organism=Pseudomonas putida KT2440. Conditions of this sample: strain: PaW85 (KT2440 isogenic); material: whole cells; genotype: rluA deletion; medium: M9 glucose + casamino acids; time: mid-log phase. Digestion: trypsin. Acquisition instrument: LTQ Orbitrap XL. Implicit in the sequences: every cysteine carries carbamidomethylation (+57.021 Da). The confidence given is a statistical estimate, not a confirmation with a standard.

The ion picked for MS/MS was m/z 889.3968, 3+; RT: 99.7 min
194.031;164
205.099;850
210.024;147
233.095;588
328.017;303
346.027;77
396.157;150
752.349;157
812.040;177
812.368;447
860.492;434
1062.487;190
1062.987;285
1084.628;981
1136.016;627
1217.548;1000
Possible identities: {"TMYFNDDNRESGIDQKESGQGFK": "low"}
Marked peaks: 205.099 (a2) | 233.095 (b2) | 396.157 (b3) | 752.349 (y7) | 1062.487 (y19^2+) | 1062.987 (y19^2+ isotope) | 1136.016 (y20^2+) | 1217.548 (y21^2+)